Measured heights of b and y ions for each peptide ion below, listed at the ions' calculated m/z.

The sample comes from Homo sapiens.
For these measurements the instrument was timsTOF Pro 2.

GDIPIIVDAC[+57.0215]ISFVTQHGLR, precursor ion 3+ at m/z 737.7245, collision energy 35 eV
345.2245|389 "y3"
405.7327|185 "y7^2"
482.2834|574 "y4"
496.2766|204 "b5"
609.3607|1000 "b6"
659.3403|204 "y11^2"
711.3896|852 "y6"
801.9065|204 "y14^2"
858.4485|407 "y15^2"
963.5169|481 "y17^2"
1044.5585|185 "y9"
1054.5238|204 "b10"
1157.6426|185 "y10"
1388.7103|222 "y12"

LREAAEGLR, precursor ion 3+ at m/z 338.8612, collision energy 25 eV
270.1924|476 "b2"
345.2245|159 "y3"
399.2350|1000 "b3"
470.2722|524 "b4"
474.2671|571 "y4"
541.3093|746 "b5"
545.3042|381 "y5"
616.3413|492 "y6"

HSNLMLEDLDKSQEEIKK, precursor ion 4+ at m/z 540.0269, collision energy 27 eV
275.2078|528 "y2"
339.1411|759 "b3"
388.2918|333 "y3"
452.2252|1000 "b4"
495.2849|583 "y8^2"
517.3344|463 "y4"
552.7984|611 "y9^2"
583.2657|907 "b5"
609.3405|278 "y10^2"
646.3770|509 "y5"
666.8539|407 "y11^2"
692.3323|296 "b12^2"
696.3497|898 "b6"
731.3752|667 "y12^2"
774.4356|500 "y6"
861.4677|463 "y7"
1104.5895|204 "y9"
1217.6736|93 "y10"

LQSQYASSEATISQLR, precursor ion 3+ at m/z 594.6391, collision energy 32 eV
416.2616|495 "y3"
457.2405|365 "b4"
503.2936|1000 "y4"
616.3777|477 "y5"
620.3038|327 "b5"
663.3384|486 "y12^2"
717.4254|234 "y6"
778.3730|580 "b7"
788.4625|448 "y7"
917.5051|691 "y8"
994.4476|93 "b9"
1091.5691|93 "y10"

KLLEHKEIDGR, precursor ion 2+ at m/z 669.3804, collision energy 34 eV
347.1674|354 "y3"
460.2514|446 "y4"
484.3130|446 "b4"
589.2940|431 "y5"
717.3890|1000 "y6"
854.4479|677 "y7"
983.4905|200 "y8"
1096.5746|308 "y9"
1106.6205|215 "b9"